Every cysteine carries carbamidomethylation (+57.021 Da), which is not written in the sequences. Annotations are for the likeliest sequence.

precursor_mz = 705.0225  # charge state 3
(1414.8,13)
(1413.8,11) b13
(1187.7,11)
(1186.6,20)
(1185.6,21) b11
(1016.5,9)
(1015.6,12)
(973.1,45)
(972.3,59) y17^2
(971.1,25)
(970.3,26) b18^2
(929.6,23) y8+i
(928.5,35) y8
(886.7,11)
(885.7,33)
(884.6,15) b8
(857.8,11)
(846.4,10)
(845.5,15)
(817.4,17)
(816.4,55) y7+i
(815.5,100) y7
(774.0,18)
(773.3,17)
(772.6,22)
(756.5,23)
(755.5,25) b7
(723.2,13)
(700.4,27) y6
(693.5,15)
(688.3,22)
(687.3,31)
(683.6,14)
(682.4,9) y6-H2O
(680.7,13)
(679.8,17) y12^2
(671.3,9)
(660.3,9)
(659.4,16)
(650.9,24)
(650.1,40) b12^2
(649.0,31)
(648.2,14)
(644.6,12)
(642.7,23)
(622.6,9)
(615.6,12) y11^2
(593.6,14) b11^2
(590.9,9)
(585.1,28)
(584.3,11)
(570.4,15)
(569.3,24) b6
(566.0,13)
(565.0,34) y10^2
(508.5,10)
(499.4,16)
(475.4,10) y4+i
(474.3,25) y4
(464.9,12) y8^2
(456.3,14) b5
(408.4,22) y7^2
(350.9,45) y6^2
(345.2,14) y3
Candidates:
* GIPGMLWETSLLDPEEGIR: 99%
PTMs: none; Elemental formula: C94H149N23O30S; Intensity explained: 51%; Bonds covered: 12 of 18; Protein: Citrate synthase (CHLRE_12g514750v5, A8JHC9); Protein positions: 78-96; Protein's organism: Chlamydomonas reinhardtii; Neutral mass: 2112.046 Da; Residues whose order the peaks leave open: G1-I2, P3-M5, S10-L11, P14-E15, G17-I18

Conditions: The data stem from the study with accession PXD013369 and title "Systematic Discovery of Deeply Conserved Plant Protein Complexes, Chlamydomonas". Sample from Chlamydomonas reinhardtii. The sample: run type: fraction series; strain: UTEX 2337 (cell wall-less); material: whole cells; extract: nuclear extract (CelLytic PN kit); method: size exclusion fractionation (BioSep-SEC-s4000), Orbitrap Fusion; fraction: 34. Peptides were generated by digestion with trypsin. The fragment scans are low resolution (about ±0.5 m/z).